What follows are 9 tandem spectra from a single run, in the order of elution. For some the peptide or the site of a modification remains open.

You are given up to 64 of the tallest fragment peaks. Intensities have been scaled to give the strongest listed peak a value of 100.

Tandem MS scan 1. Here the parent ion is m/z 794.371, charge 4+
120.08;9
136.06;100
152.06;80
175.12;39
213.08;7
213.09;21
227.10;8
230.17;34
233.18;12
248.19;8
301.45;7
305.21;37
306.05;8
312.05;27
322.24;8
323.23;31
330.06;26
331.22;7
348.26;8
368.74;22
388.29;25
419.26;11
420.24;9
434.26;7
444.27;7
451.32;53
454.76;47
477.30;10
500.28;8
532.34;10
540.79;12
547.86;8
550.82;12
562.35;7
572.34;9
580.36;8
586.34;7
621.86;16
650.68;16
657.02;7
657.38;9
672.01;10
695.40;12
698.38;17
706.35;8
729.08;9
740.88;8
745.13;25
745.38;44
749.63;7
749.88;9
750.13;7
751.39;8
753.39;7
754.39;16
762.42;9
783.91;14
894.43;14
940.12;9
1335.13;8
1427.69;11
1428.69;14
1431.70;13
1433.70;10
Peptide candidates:
#1 (+304.21)-TVRPEVNAAAS(+79.97)S(+79.97)DEVC(+57.02)DGDREK(+304.21) picked at isotope +1 - 0.99
Calculated monoisotopic mass: 3172.4394 Da
Matched intensity: 23%
Bond coverage: 12 of 21
Protein's organism: Mus musculus
Neutral mass: 3173.455 Da (M+1 peak)
Identified fragments: y1 (451.32) | y5(2+) (454.76) | intact tag (305.21) | y3(2+) (368.74) | b9(2+) (621.86) | b7(2+) (550.82) | b10(2+) (657.38) | y9(2+) (706.35) | y2 (580.36) | b11(2+) (740.88) | b5(2+) (444.27) | b3(2+) (331.22) | y2-18 (562.35) | b8(2+) (586.34)

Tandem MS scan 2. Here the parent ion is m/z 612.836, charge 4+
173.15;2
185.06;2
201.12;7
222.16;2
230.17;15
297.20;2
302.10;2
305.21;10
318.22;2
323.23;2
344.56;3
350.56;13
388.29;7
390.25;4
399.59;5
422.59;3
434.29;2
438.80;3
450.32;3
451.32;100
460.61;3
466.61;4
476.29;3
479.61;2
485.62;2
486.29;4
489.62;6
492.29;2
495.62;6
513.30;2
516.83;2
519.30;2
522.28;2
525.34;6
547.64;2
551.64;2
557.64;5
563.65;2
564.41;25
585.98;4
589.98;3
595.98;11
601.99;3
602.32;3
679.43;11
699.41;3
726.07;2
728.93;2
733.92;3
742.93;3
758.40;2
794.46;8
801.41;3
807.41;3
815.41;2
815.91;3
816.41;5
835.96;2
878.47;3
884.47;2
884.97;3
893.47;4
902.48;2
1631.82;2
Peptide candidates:
#1 (+304.21)-RK(+304.21)SS(+79.97)FSNSADDIK(+304.21) picked at isotope +1 - 0.60
#2 (+304.21)-RK(+304.21)S(+79.97)SFSNSADDIK(+304.21) picked at isotope +1 - 0.30
Positional isomers that this scan does not fully resolve.
Protein's organism: Mus musculus
Neutral mass: 2447.315 Da (M+1 peak)
Identified fragments for the leading candidate: y1 (451.32) | y2 (564.41) | y3 (679.43) | intact tag (305.21) | y4 (794.46) | b4-98(2+) (525.34) | b11-98(2+) (893.47) | b2-17(2+) (438.80) | b8-98(2+) (742.93) | b7-98(2+) (699.41) | b10-98(2+) (835.96) | y1-17 (434.29) | internal-ADD (302.10)

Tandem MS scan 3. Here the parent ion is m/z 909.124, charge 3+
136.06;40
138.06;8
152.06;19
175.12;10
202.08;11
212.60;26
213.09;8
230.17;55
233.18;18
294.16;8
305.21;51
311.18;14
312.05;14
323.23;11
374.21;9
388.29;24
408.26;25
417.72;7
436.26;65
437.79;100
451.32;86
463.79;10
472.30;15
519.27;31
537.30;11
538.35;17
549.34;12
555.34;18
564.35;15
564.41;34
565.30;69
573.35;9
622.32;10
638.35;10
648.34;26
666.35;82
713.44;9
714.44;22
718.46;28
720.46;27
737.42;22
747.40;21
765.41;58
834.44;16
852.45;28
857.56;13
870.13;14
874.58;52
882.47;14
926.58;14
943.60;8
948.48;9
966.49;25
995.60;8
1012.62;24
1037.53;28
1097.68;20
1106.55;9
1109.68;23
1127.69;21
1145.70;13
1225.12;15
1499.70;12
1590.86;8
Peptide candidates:
#1 (+304.21)-METVSNASSSSNPSS(+79.97)PGRIK(+304.21) picked at isotope +1 - 0.95
Calculated monoisotopic mass: 2723.3447 Da
Matched intensity: 61%
Bond coverage: 11 of 19
Protein's organism: Mus musculus
Neutral mass: 2724.350 Da (M+1 peak)
Identified fragments: y5(2+) (437.79) | y1 (451.32) | b3 (666.35) | b2 (565.30) | b1 (436.26) | b4 (765.41) | y5 (874.58) | intact tag (305.21) | y2 (564.41) | b5 (852.45) | b7 (1037.53) | b3-18 (648.34) | a1 (408.26) | b6 (966.49) | a4 (737.42) | b4-18 (747.40) | y8-98 (1127.69) | b5-18 (834.44) | y8-98(2+) (564.35) | y6-98(2+) (472.30) | internal-PGR (311.18) | y5-17 (857.56) | b12 (1499.70) | internal-SN (202.08) | a2 (537.30) | a3 (638.35) | b6-18 (948.48) | b8-18 (1106.55) | y6-98 (943.60)

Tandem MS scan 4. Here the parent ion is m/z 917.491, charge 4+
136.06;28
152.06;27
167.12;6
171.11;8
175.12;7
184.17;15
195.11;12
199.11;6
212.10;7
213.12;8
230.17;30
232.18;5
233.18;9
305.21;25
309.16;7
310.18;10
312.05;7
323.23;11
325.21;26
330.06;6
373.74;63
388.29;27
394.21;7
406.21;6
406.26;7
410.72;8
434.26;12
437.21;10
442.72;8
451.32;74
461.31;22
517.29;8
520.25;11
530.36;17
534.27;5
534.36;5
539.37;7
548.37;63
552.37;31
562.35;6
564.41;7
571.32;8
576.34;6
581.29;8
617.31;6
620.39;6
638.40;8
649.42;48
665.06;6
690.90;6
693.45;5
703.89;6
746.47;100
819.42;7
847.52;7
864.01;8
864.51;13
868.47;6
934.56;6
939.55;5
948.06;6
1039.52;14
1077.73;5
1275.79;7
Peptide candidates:
#1 (+304.21)-TLTGPK(+304.21)S(+79.97)PRES(+79.97)PAPPPPPNQTPPTK(+304.21) picked at isotope +2 - 0.85
Calculated monoisotopic mass: 3663.9249 Da
Matched intensity: 52%
Bond coverage: 8 of 24
Protein's organism: Mus musculus
Neutral mass: 3665.935 Da (M+2 peak)
Identified fragments: y4 (746.47) | y1 (451.32) | y4(2+) (373.74) | y3 (649.42) | y2 (552.37) | y3(2+) (325.21) | intact tag (305.21) | internal-PK(+304.21) (530.36) | internal-PP (195.11) | internal-PPNQ (437.21) | b7-98(2+) (638.40) | internal-TP-28 (171.11) | y5 (847.52) | internal-PPN (309.16) | b7-98 (1275.79) | b1 (406.26) | internal-PN (212.10) | y10(2+) (690.90) | internal-PP-28 (167.12) | b3 (620.39) | internal-TP (199.11) | internal-PPPN (406.21) | internal-PPPNQ (534.27) | y2-18 (534.36)

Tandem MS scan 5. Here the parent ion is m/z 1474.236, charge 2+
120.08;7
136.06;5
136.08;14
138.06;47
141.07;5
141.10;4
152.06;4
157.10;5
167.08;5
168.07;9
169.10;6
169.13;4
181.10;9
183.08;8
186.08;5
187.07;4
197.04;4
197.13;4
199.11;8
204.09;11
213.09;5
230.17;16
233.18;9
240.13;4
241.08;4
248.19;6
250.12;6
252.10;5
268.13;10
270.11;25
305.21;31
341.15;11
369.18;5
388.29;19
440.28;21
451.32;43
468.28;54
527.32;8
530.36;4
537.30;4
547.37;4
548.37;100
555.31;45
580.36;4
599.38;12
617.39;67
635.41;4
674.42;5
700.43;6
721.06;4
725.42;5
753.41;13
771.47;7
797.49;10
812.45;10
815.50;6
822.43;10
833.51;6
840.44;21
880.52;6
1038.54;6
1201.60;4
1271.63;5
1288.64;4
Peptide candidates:
#1 (+304.21)-YSPTSPTYSPTSPVYT(+79.97)PTSPK(+304.21) picked at isotope +1 - 0.60
#2 (+304.21)-YSPTSPTYSPTS(+79.97)PVYTPTSPK(+304.21) picked at isotope +1 - 0.20
#3 (+304.21)-YSPTSPTYSPTSPVYTPTS(+79.97)PK(+304.21) picked at isotope +1 - 0.05
#4 (+304.21)-YSPTSPTYSPT(+79.97)SPVYTPTSPK(+304.21) picked at isotope +1 - 0.05
Positional isomers that this scan does not fully resolve.
Protein's organism: Mus musculus
Neutral mass: 2946.457 Da (M+1 peak)
Identified fragments for the leading candidate: y2 (548.37) | y3-18 (617.39) | b1 (468.28) | b2 (555.31) | y1 (451.32) | intact tag (305.21) | a1 (440.28) | b5 (840.44) | Y immonium (136.08) | b4 (753.41) | a5 (812.45) | b5-18 (822.43) | internal-PT-18 (181.10) | internal-PT (199.11) | a2 (527.32) | y5 (833.51) | b7 (1038.54) | y5-18 (815.50) | a4 (725.42) | y2-18 (530.36) | internal-PV-28 (169.13) | b9 (1288.64) | b2-18 (537.30) | b8 (1201.60) | y3 (635.41) | internal-PV (197.13)

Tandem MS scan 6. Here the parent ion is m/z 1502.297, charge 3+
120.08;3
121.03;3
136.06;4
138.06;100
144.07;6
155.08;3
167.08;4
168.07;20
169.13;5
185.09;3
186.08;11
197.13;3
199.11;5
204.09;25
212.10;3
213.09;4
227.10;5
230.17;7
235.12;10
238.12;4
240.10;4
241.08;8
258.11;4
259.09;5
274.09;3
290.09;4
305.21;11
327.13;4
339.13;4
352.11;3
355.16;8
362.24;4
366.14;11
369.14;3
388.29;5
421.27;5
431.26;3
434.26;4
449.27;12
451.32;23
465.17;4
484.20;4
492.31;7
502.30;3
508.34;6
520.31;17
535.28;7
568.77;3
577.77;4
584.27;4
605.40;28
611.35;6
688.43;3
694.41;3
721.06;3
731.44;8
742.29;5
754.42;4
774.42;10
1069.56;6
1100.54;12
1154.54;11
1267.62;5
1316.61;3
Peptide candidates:
#1 (+304.21)-GSAPHS(+79.97)ESDIPEQEEEILGS(+79.97)DDDEQEDPNDYC(+57.02)K(+304.21) picked at isotope +2 - 0.50
#2 (+304.21)-GSAPHSES(+79.97)DIPEQEEEILGS(+79.97)DDDEQEDPNDYC(+57.02)K(+304.21) picked at isotope +2 - 0.40
Positional isomers that this scan does not fully resolve.
Protein's organism: Mus musculus
Neutral mass: 4503.869 Da (M+2 peak)
Identified fragments for the leading candidate: y1 (451.32) | b3 (520.31) | y6 (1100.54) | b2 (449.27) | b9-98 (1154.54) | intact tag (305.21) | y3 (774.42) | internal-PEQ (355.16) | a3 (492.31) | y2 (611.35) | b10-98 (1267.62) | a2 (421.27) | internal-PEQEEE (742.29) | b5 (754.42) | b9-98(2+) (577.77) | b1 (362.24) | internal-DPN (327.13) | internal-PEQE (484.20) | b3-18 (502.30) | b2-18 (431.26)

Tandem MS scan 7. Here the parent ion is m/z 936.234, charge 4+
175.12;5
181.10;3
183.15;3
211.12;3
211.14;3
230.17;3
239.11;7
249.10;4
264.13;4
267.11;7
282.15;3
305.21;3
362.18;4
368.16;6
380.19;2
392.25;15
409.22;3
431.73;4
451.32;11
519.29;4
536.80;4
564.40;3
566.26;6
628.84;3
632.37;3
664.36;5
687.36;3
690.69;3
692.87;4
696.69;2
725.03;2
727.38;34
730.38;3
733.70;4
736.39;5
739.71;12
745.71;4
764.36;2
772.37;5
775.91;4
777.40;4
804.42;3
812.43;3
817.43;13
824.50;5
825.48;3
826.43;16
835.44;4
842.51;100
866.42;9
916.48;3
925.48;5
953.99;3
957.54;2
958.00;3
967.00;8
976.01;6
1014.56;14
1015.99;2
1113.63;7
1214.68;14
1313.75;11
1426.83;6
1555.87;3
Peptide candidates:
#1 (+304.21)-SPGC(+57.02)RPLPSAGS(+79.97)PTPTTHEIVTVGDPLLSSGLR picked at isotope +1 - 0.75
#2 (+304.21)-SPGC(+57.02)RPLPSAGSPT(+79.97)PTTHEIVTVGDPLLSSGLR picked at isotope +1 - 0.20
Positional isomers that this scan does not fully resolve.
Protein's organism: Mus musculus
Neutral mass: 3740.907 Da (M+1 peak)
Identified fragments for the leading candidate: y8 (842.51) | b12-98(2+) (727.38) | b14-98(2+) (826.43) | b1 (392.25) | y10 (1014.56) | y12 (1214.68) | y13 (1313.75) | b14-18(2+) (866.42) | internal-HE (267.11) | internal-TH (239.11) | y11 (1113.63) | y14 (1426.83) | internal-THE (368.16) | internal-PTTHE (566.26) | b17-98(2+) (976.01) | b16-98(2+) (925.48) | y8-18 (824.50) | b10(2+) (664.36) | b19(3+) (772.37) | y1 (175.12) | b5(2+) (431.73) | b13-98(2+) (775.91) | internal-HE-18 (249.10) | b7(2+) (536.80) | y5 (519.29) | internal-HEI-18 (362.18) | b11(2+) (692.87) | intact tag (305.21) | y15 (1555.87) | internal-PL (211.14) | internal-TH-28 (211.12) | y6 (632.37) | y8-17 (825.48) | b9(2+) (628.84) | internal-PL-28 (183.15) | y9 (957.54) | internal-HEI (380.19) | b17-18(2+) (1015.99)

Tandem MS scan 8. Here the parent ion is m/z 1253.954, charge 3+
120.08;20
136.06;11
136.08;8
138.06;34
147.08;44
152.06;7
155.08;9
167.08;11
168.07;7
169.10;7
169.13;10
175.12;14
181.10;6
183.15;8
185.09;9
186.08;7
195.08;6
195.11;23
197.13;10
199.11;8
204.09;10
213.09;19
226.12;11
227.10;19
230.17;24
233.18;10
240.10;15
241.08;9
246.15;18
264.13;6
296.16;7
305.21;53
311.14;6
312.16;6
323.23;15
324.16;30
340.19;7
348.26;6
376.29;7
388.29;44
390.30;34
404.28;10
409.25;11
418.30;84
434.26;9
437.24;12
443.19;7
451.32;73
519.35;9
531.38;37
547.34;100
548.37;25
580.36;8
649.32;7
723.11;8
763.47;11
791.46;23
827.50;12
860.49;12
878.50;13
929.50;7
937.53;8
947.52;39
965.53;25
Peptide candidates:
#1 (+304.21)-IEPFSSPPELPDVM(+15.99)K(+304.21)PQDS(+79.97)GGSANEQAVQ picked at isotope +1 - 0.35
#2 (+304.21)-IEPFSSPPELPDVM(+15.99)K(+304.21)PQDSGGS(+79.97)ANEQAVQ picked at isotope +1 - 0.35
#3 (+304.21)-IEPFSS(+79.97)PPELPDVM(+15.99)K(+304.21)PQDSGGSANEQAVQ picked at isotope +1 - 0.10
Positional isomers that this scan does not fully resolve.
Neutral mass: 3758.840 Da (M+1 peak)
Identified fragments for the leading candidate: b2 (547.34) | b1 (418.30) | intact tag (305.21) | y1 (147.08) | b6-18 (947.52) | a1 (390.30) | internal-PPE (324.16) | b6 (965.53) | b4 (791.46) | F immonium (120.08) | y2 (246.15) | b5 (878.50) | internal-PPEL (437.24) | b5-18 (860.49) | a4 (763.47) | a2 (519.35) | a6 (937.53) | internal-PPELPD (649.32) | internal-ANEQ (443.19) | internal-PEL (340.19) | internal-PDV (312.16)

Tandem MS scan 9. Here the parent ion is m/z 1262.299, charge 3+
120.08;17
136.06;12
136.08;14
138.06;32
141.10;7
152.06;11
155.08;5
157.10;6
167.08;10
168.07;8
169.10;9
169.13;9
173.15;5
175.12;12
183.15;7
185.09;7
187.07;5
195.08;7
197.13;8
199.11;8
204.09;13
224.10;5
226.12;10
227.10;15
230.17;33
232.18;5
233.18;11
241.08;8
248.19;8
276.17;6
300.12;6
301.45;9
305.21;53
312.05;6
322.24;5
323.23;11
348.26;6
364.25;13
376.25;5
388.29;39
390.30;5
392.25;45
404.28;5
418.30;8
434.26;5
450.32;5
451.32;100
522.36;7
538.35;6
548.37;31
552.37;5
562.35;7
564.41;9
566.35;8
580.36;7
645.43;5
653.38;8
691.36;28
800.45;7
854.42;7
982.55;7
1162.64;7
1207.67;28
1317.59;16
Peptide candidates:
#1 (+304.21)-SPSDYSNFDPEFLNEK(+304.21)PQLS(+79.97)FSDK(+304.21) picked at isotope +1 - 0.85
Calculated monoisotopic mass: 3782.8538 Da
Matched intensity: 43%
Bond coverage: 8 of 23
Protein's organism: Mus musculus
Neutral mass: 3783.875 Da (M+1 peak)
Identified fragments: y1 (451.32) | intact tag (305.21) | b1 (392.25) | b4 (691.36) | y8-98 (1207.67) | F immonium (120.08) | b9 (1317.59) | Y immonium (136.08) | a1 (364.25) | y2 (566.35) | y3 (653.38) | y4 (800.45) | b5 (854.42) | y6-98 (982.55) | internal-PSD (300.12)

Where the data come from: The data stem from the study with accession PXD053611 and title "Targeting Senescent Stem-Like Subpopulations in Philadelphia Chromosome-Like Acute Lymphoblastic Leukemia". The sample material stems from Mus musculus. Sample conditions: run type: fraction series; material: leukemia cells from xenograft; health: CRLF2-rearranged Ph-like B-cell acute lymphoblastic leukemia; treatment: ruxolitinib in vivo; extract: TiO2 phosphopeptide enrichment; mixed channels: ruxolitinib 0, 3, 7, 28, 56 days in two xenograft models; fraction: 3. For digestion, trypsin was used. Instrument and fragmentation method: Q Exactive HF, HCD.